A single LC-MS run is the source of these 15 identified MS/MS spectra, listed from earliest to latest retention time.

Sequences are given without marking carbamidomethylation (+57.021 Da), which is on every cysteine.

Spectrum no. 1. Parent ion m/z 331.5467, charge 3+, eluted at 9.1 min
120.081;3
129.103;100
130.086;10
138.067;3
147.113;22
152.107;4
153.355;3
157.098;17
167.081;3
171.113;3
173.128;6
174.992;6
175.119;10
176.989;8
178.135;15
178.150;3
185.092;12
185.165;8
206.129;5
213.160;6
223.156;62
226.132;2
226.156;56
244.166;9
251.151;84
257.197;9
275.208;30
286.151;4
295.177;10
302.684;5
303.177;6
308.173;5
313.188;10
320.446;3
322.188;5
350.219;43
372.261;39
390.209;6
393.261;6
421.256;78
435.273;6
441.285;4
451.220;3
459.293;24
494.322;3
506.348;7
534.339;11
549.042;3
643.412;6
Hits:
* HLVALSPKK (0.99)
Mods: none
Matched intensity: 84%
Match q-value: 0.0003
Fragment annotation: [(129.103, "y_1-18"), (130.086, "y_1-17"), (147.113, "y_1"), (157.098, "int(SP-28)"), (167.081, "int(SP-18)"), (171.113, "int(VA)"), (185.092, "int(SP)"), (185.165, "int(LV-28)"), (213.160, "int(LV)"), (223.156, "a_2"), (226.156, "int(PK)"), (251.151, "b_2"), (257.197, "y_2-18"), (275.208, "y_2"), (295.177, "int(SPK-18)"), (313.188, "int(SPK)"), (350.219, "b_3"), (372.261, "y_3"), (393.261, "a_4"), (421.256, "b_4"), (441.285, "y_4-18"), (459.293, "y_4"), (506.348, "a_5"), (534.339, "b_5"), (643.412, "y_6")]

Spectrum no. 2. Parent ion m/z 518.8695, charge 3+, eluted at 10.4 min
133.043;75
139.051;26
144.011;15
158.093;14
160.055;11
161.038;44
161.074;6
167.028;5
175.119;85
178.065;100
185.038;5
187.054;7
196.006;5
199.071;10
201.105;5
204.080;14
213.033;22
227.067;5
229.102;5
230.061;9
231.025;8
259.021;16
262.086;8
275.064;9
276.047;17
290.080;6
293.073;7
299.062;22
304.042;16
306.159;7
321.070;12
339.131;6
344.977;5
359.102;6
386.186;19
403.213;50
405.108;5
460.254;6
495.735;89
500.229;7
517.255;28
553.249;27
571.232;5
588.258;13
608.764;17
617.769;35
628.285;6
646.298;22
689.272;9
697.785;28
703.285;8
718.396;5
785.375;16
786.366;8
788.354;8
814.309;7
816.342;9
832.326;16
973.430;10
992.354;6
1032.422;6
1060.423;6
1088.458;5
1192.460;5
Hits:
* CCEDGMRENPMR (0.99)
Mods: only the fixed ones
Matched intensity: 55%
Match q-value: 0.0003
Fragment annotation: [(133.043, "a_1"), (158.093, "y_1-17"), (175.119, "y_1"), (201.105, "int(PM-28)"), (229.102, "int(PM)"), (262.086, "int(CE-28)"), (290.080, "int(CE)"), (293.073, "a_2"), (306.159, "y_2"), (321.070, "b_2"), (386.186, "y_3-17"), (403.213, "y_3"), (405.108, "int(CED)"), (495.735, "y_8^2"), (500.229, "y_4-17"), (517.255, "y_4"), (553.249, "y_9^2"), (608.764, "y_10-18^2"), (617.769, "y_10^2"), (628.285, "y_5-18"), (646.298, "y_5"), (689.272, "y_11-17^2"), (697.785, "y_11^2"), (785.375, "y_6-17"), (973.430, "y_8-17"), (1088.458, "y_9-17")]

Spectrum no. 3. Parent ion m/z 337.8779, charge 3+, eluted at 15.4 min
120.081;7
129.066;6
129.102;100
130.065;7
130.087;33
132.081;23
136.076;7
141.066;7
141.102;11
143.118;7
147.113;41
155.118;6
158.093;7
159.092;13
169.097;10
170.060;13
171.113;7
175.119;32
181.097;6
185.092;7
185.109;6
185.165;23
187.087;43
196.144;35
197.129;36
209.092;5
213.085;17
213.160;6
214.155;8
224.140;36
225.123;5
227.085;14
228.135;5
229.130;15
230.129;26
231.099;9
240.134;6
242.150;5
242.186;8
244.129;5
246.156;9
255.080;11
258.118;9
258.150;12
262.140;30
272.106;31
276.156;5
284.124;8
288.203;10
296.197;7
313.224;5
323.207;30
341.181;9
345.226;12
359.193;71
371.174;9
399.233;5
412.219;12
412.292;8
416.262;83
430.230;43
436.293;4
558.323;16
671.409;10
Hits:
* QLVLKAPDK (0.99)
Mods: none
Matched intensity: 43%
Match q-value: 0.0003
Fragment annotation: [(129.102, "y_1-18"), (130.087, "y_1-17"), (147.113, "y_1"), (214.155, "a_2"), (224.140, "b_2-18"), (225.123, "b_2-17"), (242.150, "b_2"), (244.129, "y_2-18"), (262.140, "y_2"), (284.124, "int(APD)"), (313.224, "a_3"), (323.207, "b_3-18"), (341.181, "y_3-18"), (359.193, "y_3"), (412.219, "y_4-18"), (412.292, "int(VLKA)"), (430.230, "y_4"), (436.293, "b_4-18"), (558.323, "y_5"), (671.409, "y_6")]

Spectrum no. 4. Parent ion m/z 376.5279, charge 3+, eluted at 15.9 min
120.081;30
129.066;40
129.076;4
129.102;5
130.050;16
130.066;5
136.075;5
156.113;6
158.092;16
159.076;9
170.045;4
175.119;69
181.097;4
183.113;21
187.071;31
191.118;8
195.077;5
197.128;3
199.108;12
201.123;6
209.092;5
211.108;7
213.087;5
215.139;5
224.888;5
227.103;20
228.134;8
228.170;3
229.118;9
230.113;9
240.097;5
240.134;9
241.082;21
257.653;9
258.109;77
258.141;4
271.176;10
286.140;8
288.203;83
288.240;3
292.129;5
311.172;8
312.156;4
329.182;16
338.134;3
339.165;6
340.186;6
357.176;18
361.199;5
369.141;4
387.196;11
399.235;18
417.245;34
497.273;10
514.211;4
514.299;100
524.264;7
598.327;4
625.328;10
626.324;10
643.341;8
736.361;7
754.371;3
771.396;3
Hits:
* AGEVQEPELR (0.99)
Mods: none
Matched intensity: 73%
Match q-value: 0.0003
Fragment annotation: [(129.066, "b_2"), (158.092, "y_1-17"), (159.076, "int(GE-28)"), (175.119, "y_1"), (187.071, "int(GE)"), (199.108, "int(EP-28)"), (201.123, "int(EV-28)"), (209.092, "int(EP-18)"), (211.108, "int(EV-18)"), (227.103, "int(EP)"), (228.134, "int(VQ)"), (229.118, "int(EV)"), (230.113, "a_3"), (240.097, "b_3-18"), (257.653, "y_4^2"), (258.109, "b_3"), (271.176, "y_2-17"), (286.140, "int(GEV)"), (288.203, "y_2"), (329.182, "a_4"), (339.165, "b_4-18"), (340.186, "int(PEL)"), (357.176, "b_4"), (399.235, "y_3-18"), (417.245, "y_3"), (497.273, "y_4-17"), (514.299, "y_4"), (625.328, "y_5-18"), (643.341, "y_5"), (754.371, "y_6-17"), (771.396, "y_6")]

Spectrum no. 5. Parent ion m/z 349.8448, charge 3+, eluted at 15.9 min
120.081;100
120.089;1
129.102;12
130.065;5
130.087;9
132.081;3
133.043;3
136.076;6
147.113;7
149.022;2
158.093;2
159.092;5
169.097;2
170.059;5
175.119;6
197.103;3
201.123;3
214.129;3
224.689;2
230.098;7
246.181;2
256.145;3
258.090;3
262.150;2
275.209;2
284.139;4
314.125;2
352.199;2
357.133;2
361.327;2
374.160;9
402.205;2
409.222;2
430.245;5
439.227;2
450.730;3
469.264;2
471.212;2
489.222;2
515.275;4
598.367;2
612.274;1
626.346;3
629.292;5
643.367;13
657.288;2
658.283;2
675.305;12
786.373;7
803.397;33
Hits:
* FPCGRPWK (0.99)
Mods: only the fixed ones
Matched intensity: 72%
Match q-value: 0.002
Fragment annotation: [(120.081, "immonium F"), (129.102, "y_1-18"), (130.087, "y_1-17"), (133.043, "immonium C(cam)"), (147.113, "y_1"), (159.092, "immonium W"), (214.129, "int(GR)"), (230.098, "int(PC-28)"), (256.145, "int(PW-28)"), (258.090, "int(PC)"), (284.139, "int(PW)"), (374.160, "int(CGR)"), (402.205, "y_6^2"), (430.245, "y_3"), (450.730, "y_7^2"), (471.212, "int(PCGR)"), (626.346, "y_5-17"), (643.367, "y_5"), (786.373, "y_6-17"), (803.397, "y_6")]

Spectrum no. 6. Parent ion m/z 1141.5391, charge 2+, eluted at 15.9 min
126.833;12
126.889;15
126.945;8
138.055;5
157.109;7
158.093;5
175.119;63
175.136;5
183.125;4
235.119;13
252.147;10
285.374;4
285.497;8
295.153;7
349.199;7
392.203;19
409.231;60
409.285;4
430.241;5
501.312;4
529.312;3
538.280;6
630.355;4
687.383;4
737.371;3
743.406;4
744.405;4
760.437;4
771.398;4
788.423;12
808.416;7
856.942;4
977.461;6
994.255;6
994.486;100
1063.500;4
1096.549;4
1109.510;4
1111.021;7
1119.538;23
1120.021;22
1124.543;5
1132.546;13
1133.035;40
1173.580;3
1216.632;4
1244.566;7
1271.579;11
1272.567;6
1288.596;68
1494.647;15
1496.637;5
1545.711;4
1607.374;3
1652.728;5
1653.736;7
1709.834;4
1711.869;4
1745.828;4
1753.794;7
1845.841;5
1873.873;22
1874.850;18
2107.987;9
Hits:
* RATTVTGTPCQDWAAQEPHR (0.99)
Mods: only the fixed ones
Matched intensity: 71%
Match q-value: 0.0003
Fragment annotation: [(157.109, "y_1-18"), (158.093, "y_1-17"), (175.119, "y_1"), (235.119, "int(PH)"), (295.153, "y_2-17"), (392.203, "y_3-17"), (409.231, "y_3"), (430.241, "b_4"), (501.312, "a_5"), (529.312, "b_5"), (538.280, "y_4"), (630.355, "b_6"), (687.383, "b_7"), (737.371, "y_6"), (760.437, "a_8"), (771.398, "b_8-17"), (788.423, "b_8"), (808.416, "y_7"), (977.461, "y_17^2"), (994.486, "y_8"), (1063.500, "y_19^2"), (1109.510, "y_9"), (1132.546, "precursor-18^2"), (1133.035, "precursor-17^2"), (1173.580, "b_11"), (1271.579, "b_12-17"), (1288.596, "b_12"), (1494.647, "y_12"), (1545.711, "b_14"), (1652.728, "y_14"), (1653.736, "y_14 13C"), (1753.794, "y_15"), (1873.873, "b_17"), (2107.987, "b_19")]

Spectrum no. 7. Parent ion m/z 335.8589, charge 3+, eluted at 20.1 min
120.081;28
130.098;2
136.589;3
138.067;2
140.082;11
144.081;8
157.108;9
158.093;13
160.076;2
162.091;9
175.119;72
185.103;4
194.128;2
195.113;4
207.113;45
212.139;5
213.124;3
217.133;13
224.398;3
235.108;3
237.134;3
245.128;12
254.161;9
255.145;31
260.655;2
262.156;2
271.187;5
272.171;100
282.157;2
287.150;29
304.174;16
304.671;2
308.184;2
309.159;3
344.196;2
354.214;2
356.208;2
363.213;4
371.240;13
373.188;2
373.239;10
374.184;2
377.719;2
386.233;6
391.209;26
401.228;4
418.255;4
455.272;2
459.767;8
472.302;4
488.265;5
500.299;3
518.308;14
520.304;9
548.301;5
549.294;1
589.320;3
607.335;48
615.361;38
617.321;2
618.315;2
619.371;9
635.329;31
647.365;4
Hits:
* SFRPFVPR (0.99)
Mods: none
Matched intensity: 79%
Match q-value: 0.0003
Fragment annotation: [(120.081, "immonium F"), (136.589, "y_2^2"), (157.108, "y_1-18"), (158.093, "y_1-17"), (175.119, "y_1"), (207.113, "a_2"), (217.133, "int(PF-28)"), (235.108, "b_2"), (245.128, "int(PF)"), (254.161, "y_2-18"), (255.145, "y_2-17"), (272.171, "y_2"), (304.174, "int(FR)"), (308.184, "y_5^2"), (309.159, "b_5-18^2"), (344.196, "int(PFV)"), (354.214, "y_3-17"), (363.213, "a_3"), (371.240, "y_3"), (374.184, "b_3-17"), (377.719, "y_6-17^2"), (386.233, "y_6^2"), (391.209, "b_3"), (401.228, "int(FRP)"), (459.767, "y_7^2"), (488.265, "b_4"), (500.299, "y_4-18"), (518.308, "y_4"), (548.301, "int(FRPF)"), (607.335, "a_5"), (615.361, "y_5"), (617.321, "b_5-18"), (635.329, "b_5")]

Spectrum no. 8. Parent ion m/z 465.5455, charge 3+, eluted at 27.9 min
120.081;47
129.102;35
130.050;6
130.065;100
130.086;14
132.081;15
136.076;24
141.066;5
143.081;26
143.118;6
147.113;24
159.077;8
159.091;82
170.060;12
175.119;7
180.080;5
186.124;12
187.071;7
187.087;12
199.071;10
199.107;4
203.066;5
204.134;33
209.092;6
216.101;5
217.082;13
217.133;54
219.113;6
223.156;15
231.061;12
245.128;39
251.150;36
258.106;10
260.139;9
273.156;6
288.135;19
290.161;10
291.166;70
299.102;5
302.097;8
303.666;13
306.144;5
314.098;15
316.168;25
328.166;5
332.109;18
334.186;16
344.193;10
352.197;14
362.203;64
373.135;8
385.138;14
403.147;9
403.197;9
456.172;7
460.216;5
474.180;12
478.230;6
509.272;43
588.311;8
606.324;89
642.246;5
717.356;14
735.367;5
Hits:
* AADDTWEPFASGK (0.99)
Mods: none
Matched intensity: 72%
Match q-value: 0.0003
Fragment annotation: [(120.081, "immonium F"), (129.102, "y_1-18"), (130.086, "y_1-17"), (141.066, "int(AS-18)"), (143.081, "b_2"), (147.113, "y_1"), (159.077, "int(AS)"), (159.091, "immonium W"), (186.124, "y_2-18"), (187.071, "int(AD)"), (199.071, "int(DT-18)"), (203.066, "int(DD-28)"), (204.134, "y_2"), (217.082, "int(DT)"), (217.133, "int(PF-28)"), (219.113, "int(FA)"), (231.061, "int(DD)"), (245.128, "int(PF)"), (258.106, "b_3"), (260.139, "int(TW-28)"), (273.156, "y_3-18"), (288.135, "int(TW)"), (291.166, "y_3"), (302.097, "int(ADD)"), (303.666, "y_6^2"), (306.144, "int(FAS)"), (314.098, "int(DDT-18)"), (332.109, "int(DDT)"), (344.193, "y_4-18"), (362.203, "y_4"), (373.135, "b_4"), (403.147, "int(ADDT)"), (403.197, "int(PFAS)"), (456.172, "b_5-18"), (460.216, "int(PFASG)"), (474.180, "b_5"), (509.272, "y_5"), (588.311, "y_6-18"), (606.324, "y_6"), (642.246, "b_6-18"), (717.356, "y_7-18"), (735.367, "y_7")]

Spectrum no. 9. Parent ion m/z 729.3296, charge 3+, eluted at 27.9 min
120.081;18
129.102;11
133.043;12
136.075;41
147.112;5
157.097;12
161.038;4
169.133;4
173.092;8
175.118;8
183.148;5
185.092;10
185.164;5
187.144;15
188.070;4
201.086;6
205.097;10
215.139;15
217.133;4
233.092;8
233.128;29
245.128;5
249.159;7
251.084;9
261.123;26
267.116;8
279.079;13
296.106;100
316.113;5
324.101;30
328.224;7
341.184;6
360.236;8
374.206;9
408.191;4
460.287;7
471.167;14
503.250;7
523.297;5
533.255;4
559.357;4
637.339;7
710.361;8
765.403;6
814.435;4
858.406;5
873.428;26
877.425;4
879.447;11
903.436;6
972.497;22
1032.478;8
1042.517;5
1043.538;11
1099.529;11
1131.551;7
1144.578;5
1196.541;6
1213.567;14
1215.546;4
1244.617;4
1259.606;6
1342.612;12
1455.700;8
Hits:
* CYFPYLENGYNQNYGRK (0.99)
Mods: only the fixed ones
Matched intensity: 58%
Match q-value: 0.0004
Fragment annotation: [(120.081, "immonium F"), (129.102, "y_1-18"), (133.043, "a_1"), (136.075, "immonium Y"), (147.112, "y_1"), (217.133, "int(FP-28)"), (233.128, "int(PY-28)"), (245.128, "int(FP)"), (261.123, "int(PY)"), (296.106, "a_2"), (324.101, "b_2"), (360.236, "y_3"), (374.206, "int(PYL)"), (408.191, "int(YFP)"), (471.167, "b_3"), (503.250, "int(PYLE)"), (523.297, "y_4"), (637.339, "y_5"), (765.403, "y_6"), (858.406, "y_14^2"), (879.447, "y_7"), (1042.517, "y_8"), (1099.529, "y_9"), (1196.541, "y_10-17"), (1213.567, "y_10"), (1342.612, "y_11"), (1455.700, "y_12")]
Probable second peptide in the scan: TLLVEAEGIEQEK (2+), giving b_2 215.139, b_3 328.224, y_4 533.255, y_8 903.436, y_9 1032.478, y_10 1131.551

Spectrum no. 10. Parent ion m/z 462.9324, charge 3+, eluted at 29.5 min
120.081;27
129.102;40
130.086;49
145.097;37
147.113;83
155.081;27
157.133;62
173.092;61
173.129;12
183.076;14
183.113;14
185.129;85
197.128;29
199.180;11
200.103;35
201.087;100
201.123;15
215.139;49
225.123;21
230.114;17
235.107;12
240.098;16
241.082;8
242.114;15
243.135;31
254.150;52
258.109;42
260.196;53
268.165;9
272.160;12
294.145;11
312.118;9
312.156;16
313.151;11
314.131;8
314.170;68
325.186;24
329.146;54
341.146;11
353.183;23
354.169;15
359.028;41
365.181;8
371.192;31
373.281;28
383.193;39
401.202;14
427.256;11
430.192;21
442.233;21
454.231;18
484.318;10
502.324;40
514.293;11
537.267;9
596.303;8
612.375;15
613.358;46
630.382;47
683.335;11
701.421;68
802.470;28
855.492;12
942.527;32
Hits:
* IAELSATAQEIIK (0.99)
Mods: none
Matched intensity: 81%
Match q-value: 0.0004
Fragment annotation: [(129.102, "y_1-18"), (130.086, "y_1-17"), (145.097, "int(AT-28)"), (147.113, "y_1"), (155.081, "int(AT-18)"), (157.133, "a_2"), (173.092, "int(AT)"), (173.129, "int(LS-28)"), (183.076, "int(AE-18)"), (183.113, "int(LS-18)"), (185.129, "b_2"), (200.103, "int(AQ)"), (201.087, "int(AE)"), (201.123, "int(LS)"), (215.139, "int(EL-28)"), (225.123, "int(EL-18)"), (230.114, "int(QE-28)"), (240.098, "int(QE-18)"), (243.135, "int(EL)"), (254.150, "int(LSA-18)"), (258.109, "int(QE)"), (260.196, "y_2"), (272.160, "int(LSA)"), (314.170, "b_3"), (329.146, "int(AQE)"), (353.183, "int(QEI-18)"), (371.192, "int(QEI)"), (373.281, "y_3"), (401.202, "int(AELS)"), (427.256, "b_4"), (430.192, "int(TAQE)"), (442.233, "int(AQEI)"), (484.318, "y_4-18"), (502.324, "y_4"), (514.293, "b_5"), (612.375, "y_5-18"), (613.358, "y_5-17"), (630.382, "y_5"), (701.421, "y_6"), (802.470, "y_7"), (855.492, "y_8-18"), (942.527, "y_9-18")]

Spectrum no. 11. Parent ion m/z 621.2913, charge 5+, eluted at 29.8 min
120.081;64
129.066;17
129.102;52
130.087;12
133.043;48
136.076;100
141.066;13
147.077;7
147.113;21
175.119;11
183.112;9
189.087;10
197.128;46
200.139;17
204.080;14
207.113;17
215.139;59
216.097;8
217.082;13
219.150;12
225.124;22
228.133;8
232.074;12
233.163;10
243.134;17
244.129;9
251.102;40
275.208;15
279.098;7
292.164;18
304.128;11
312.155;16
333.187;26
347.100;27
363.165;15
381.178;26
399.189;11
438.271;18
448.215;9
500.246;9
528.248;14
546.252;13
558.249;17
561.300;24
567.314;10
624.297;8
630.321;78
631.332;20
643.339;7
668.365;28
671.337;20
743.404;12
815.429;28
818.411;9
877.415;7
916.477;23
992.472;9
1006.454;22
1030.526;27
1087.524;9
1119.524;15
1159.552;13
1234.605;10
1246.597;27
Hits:
* ELSSFIDKGQELCADYSENTFTEYKK (0.90)
Mods: only the fixed ones
Matched intensity: 60%
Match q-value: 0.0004
Fragment annotation: [(120.081, "immonium F"), (129.102, "y_1-18"), (130.087, "y_1-17"), (133.043, "immonium C(cam)"), (136.076, "immonium Y"), (147.113, "y_1"), (189.087, "int(SE-28)"), (204.080, "int(CA-28)"), (215.139, "a_2"), (216.097, "int(NT)"), (217.082, "int(SE)"), (225.124, "b_2-18"), (232.074, "int(CA)"), (243.134, "b_2"), (244.129, "int(DK)"), (251.102, "int(YS)"), (275.208, "y_2"), (279.098, "int(DY)"), (292.164, "int(YK)"), (312.155, "b_3-18"), (347.100, "int(CAD)"), (363.165, "int(NTF)"), (399.189, "b_4-18"), (438.271, "y_3"), (546.252, "b_5-18"), (567.314, "y_4"), (668.365, "y_5"), (815.429, "y_6"), (916.477, "y_7"), (1030.526, "y_8"), (1234.605, "b_11"), (1246.597, "y_10")]

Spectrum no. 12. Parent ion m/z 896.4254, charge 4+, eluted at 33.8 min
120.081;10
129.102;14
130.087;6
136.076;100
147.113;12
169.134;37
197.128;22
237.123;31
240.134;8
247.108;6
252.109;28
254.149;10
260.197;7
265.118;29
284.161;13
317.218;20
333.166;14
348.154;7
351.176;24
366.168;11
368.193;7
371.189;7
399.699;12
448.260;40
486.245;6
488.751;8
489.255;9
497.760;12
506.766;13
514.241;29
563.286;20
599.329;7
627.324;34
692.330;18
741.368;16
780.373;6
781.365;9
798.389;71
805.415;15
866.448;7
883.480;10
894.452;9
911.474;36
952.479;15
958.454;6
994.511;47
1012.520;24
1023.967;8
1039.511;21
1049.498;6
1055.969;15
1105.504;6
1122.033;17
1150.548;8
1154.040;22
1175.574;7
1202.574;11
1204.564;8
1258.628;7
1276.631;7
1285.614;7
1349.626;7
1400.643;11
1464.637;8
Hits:
* HNVYINGITYTPVSSTNEKDM(+15.99)YSFLEDMGLK (0.99)
Mods: oxidation on M21
Matched intensity: 94%
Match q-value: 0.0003
Fragment annotation: [(120.081, "immonium F"), (129.102, "y_1-18"), (130.087, "y_1-17"), (136.076, "immonium Y"), (147.113, "y_1"), (169.134, "int(PV-28)"), (197.128, "int(PV)"), (237.123, "int(TY-28)"), (247.108, "int(TY-18)"), (252.109, "b_2"), (260.197, "y_2"), (265.118, "int(TY)"), (284.161, "int(PVS)"), (317.218, "y_3"), (333.166, "b_3-18"), (348.154, "int(TYT-18)"), (351.176, "b_3"), (366.168, "int(TYT)"), (371.189, "b_6^2"), (399.699, "b_7^2"), (448.260, "y_4"), (486.245, "a_4"), (497.760, "b_9-18^2"), (506.766, "b_9^2"), (514.241, "b_4"), (563.286, "y_5"), (599.329, "a_5"), (627.324, "b_5"), (692.330, "y_6"), (741.368, "b_6"), (780.373, "b_7-18"), (781.365, "b_7-17"), (798.389, "b_7"), (805.415, "y_7"), (883.480, "a_8"), (894.452, "b_8-17"), (911.474, "b_8"), (952.479, "y_8"), (994.511, "b_9-18"), (1012.520, "b_9"), (1023.967, "y_18-64^2"), (1039.511, "y_9"), (1055.969, "y_18^2"), (1105.504, "y_19^2"), (1122.033, "y_20-64^2"), (1154.040, "y_20^2"), (1175.574, "b_10"), (1202.574, "y_10"), (1204.564, "y_21^2"), (1258.628, "b_11-18"), (1276.631, "b_11"), (1285.614, "y_11-64"), (1349.626, "y_11"), (1400.643, "y_12-64"), (1464.637, "y_12")]

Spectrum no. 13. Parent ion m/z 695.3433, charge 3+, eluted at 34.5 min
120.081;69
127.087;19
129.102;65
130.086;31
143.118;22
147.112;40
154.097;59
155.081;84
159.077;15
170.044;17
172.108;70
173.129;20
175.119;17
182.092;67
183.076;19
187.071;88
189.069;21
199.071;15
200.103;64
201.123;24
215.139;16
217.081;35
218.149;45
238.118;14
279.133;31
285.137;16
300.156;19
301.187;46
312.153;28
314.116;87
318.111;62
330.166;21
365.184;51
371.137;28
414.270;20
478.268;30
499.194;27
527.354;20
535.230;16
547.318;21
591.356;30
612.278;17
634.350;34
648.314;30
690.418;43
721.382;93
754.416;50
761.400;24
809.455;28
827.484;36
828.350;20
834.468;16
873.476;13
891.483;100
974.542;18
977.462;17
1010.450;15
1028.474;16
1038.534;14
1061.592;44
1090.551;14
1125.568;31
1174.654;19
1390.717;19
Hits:
* QAMGELSELSFHYLIM(+15.99)AK (0.99)
Mods: oxidation on M16
Matched intensity: 64%
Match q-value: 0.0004
Fragment annotation: [(120.081, "immonium F"), (129.102, "y_1-18"), (130.086, "y_1-17"), (147.112, "y_1"), (159.077, "int(GE-28)"), (172.108, "a_2"), (182.092, "b_2-18"), (183.076, "b_2-17"), (187.071, "int(GE)"), (189.069, "int(MG)"), (199.071, "int(SE-18)"), (200.103, "b_2"), (201.123, "y_2-17"), (217.081, "int(SE)"), (218.149, "y_2"), (285.137, "int(FH)"), (300.156, "int(GEL)"), (301.187, "y_3-64"), (312.153, "int(ELS-18)"), (314.116, "b_3-17"), (318.111, "int(MGE)"), (330.166, "int(ELS)"), (365.184, "y_3"), (371.137, "b_4-17"), (414.270, "y_4-64"), (478.268, "y_4"), (499.194, "b_5-18"), (527.354, "y_5-64"), (535.230, "int(SFHY)"), (591.356, "y_5"), (612.278, "b_6-18"), (690.418, "y_6-64"), (754.416, "y_6"), (828.350, "b_8-18"), (974.542, "y_8-64"), (1028.474, "b_10-18"), (1038.534, "y_8"), (1125.568, "y_9"), (1174.654, "y_10-64")]

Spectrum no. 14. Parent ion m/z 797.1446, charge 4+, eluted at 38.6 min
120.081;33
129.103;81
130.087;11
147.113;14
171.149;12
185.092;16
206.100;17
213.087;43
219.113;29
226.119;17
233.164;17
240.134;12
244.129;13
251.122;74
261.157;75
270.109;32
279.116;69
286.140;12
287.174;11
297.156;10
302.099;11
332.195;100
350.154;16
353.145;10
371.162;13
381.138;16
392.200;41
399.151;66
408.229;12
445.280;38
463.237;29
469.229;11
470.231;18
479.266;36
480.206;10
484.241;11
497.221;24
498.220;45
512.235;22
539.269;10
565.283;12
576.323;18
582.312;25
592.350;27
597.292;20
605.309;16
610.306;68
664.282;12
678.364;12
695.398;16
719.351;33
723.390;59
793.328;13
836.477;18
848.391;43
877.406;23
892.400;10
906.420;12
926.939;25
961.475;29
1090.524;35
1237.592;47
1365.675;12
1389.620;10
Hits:
* MFIFAILPDGEVVGDSEKFEIENCLANK (0.99)
Mods: only the fixed ones
Matched intensity: 77%
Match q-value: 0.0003
Fragment annotation: [(120.081, "immonium F"), (129.103, "y_1-18"), (130.087, "y_1-17"), (147.113, "y_1"), (185.092, "int(PD-28)"), (213.087, "int(PD)"), (219.113, "int(FA)"), (244.129, "y_2-17"), (251.122, "a_2"), (261.157, "y_2"), (270.109, "int(PDG)"), (279.116, "b_2"), (286.140, "int(GEV)"), (302.099, "int(DGE)"), (332.195, "y_3"), (392.200, "b_3"), (399.151, "int(PDGE)"), (408.229, "int(FIF)"), (445.280, "y_4"), (479.266, "int(FIFA)"), (498.220, "int(PDGEV)"), (539.269, "b_4"), (582.312, "a_5"), (597.292, "int(PDGEVV)"), (605.309, "y_5"), (610.306, "b_5"), (695.398, "a_6"), (719.351, "y_6"), (723.390, "b_6"), (836.477, "b_7"), (848.391, "y_7"), (877.406, "y_15^2"), (926.939, "y_16^2"), (961.475, "y_8"), (1090.524, "y_9"), (1237.592, "y_10"), (1365.675, "y_11")]

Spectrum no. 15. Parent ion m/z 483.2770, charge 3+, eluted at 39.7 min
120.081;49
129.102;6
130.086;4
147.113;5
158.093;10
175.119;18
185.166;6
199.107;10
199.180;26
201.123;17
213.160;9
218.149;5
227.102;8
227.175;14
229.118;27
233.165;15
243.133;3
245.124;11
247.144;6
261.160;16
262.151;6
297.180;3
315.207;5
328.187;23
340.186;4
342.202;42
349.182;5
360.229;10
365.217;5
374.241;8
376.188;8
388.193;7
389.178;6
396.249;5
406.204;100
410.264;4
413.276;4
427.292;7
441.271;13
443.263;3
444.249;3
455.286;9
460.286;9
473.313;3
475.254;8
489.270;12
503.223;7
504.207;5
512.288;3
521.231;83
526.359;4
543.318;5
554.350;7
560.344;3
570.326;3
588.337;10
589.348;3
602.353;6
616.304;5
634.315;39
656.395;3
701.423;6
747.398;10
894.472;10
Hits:
* LLDLVFLLDGSSR (0.99)
Mods: none
Matched intensity: 84%
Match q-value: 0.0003
Fragment annotation: [(120.081, "immonium F"), (158.093, "y_1-17"), (175.119, "y_1"), (185.166, "int(LV-28)"), (199.180, "a_2"), (201.123, "int(LD-28)"), (213.160, "int(LV)"), (227.175, "b_2"), (229.118, "int(LD)"), (233.165, "int(FL-28)"), (245.124, "y_2-17"), (247.144, "int(VF)"), (261.160, "int(FL)"), (262.151, "y_2"), (328.187, "int(DLV)"), (342.202, "b_3"), (349.182, "y_3"), (360.229, "int(LVF)"), (374.241, "int(FLL)"), (388.193, "y_4-18"), (389.178, "y_4-17"), (406.204, "y_4"), (427.292, "a_4"), (441.271, "int(LDLV)"), (455.286, "b_4"), (473.313, "int(LVFL)"), (475.254, "int(DLVF)"), (489.270, "int(FLLD)"), (503.223, "y_5-18"), (504.207, "y_5-17"), (521.231, "y_5"), (526.359, "a_5"), (554.350, "b_5"), (616.304, "y_6-18"), (634.315, "y_6"), (701.423, "b_6"), (747.398, "y_7"), (894.472, "y_8")]

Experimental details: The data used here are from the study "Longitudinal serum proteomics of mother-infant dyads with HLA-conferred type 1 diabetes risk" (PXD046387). Sample origin: Homo sapiens. Serum proteomes were profiled longitudinally in mother-infant dyads with HLA-conferred type 1 diabetes susceptibility, where infants were weaned to extensively hydrolyzed or regular infant formula. Maternal samples were taken in pregnancy, at delivery and postpartum, and infant samples from cord blood onward, to study feeding effects, dyad correlations and perinatal and age-related changes. Sample details: material: serum; clinical group: HLA-conferred type 1 diabetes risk; time: time of delivery. Digestion was done with trypsin. Spectra from Q Exactive HF, fragmentation method HCD.